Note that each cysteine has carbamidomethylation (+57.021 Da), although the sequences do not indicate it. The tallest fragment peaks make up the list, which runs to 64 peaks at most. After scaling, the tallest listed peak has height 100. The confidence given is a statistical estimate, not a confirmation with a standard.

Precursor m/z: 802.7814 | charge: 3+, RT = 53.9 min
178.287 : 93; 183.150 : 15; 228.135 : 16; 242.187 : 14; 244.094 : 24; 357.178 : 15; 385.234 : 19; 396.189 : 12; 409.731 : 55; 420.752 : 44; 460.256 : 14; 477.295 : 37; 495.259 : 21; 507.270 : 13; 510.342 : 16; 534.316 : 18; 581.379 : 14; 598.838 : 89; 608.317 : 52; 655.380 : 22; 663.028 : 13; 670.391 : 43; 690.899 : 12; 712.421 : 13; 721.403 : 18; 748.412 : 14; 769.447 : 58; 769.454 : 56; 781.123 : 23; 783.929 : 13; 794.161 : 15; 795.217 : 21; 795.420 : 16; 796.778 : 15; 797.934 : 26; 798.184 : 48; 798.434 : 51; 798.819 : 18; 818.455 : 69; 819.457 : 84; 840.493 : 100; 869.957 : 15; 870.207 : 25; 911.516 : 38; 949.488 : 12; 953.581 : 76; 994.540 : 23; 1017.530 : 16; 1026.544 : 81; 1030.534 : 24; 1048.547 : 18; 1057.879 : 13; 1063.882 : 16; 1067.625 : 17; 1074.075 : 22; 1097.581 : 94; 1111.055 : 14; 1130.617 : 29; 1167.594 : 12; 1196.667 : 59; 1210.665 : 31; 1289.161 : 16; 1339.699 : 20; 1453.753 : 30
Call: RAEITVVAINELADAAGMAHLLK
Conf.: confident
Elemental formula: C105H180N30O32S; Intensity explained: 61%; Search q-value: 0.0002; Source protein: D-erythrose-4-phosphate dehydrogenase (epd, P0A9B8); Observed mass: 2405.322 Da
What each peak is:
  510.342 y4
  581.379 y5
  712.421 y6
  769.447 y7
  911.516 y9
  1026.544 y10
  1097.581 y11
  1210.665 y12
  1339.699 y13
  1453.753 y14
  670.391 b6
  769.454 b7
  385.234 b7²⁺
  840.493 b8
  420.752 b8²⁺
  953.581 b9
  477.295 b9²⁺
  1067.625 b10
  534.316 b10²⁺
  1196.667 b11
  598.838 b11²⁺
  655.380 b12²⁺
  690.899 b13²⁺
  748.412 b14²⁺
  783.929 b15²⁺
  819.457 b16²⁺
  1017.530 b20²⁺
  1074.075 b21²⁺
  1130.617 b22²⁺
  242.187 y2-H2O
  796.778 prec-H2O³⁺
  228.135 internal IN
  244.094 internal NE
  357.178 internal INE

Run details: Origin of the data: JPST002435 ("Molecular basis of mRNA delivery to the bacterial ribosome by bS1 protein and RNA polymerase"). Sample source (organism): Escherichia coli. Experimental condition: fraction: peptide SEC fraction 6. Proteolytic enzyme: trypsin. Fragmentation was carried out by HCD, with Orbitrap Fusion Lumos as the instrument.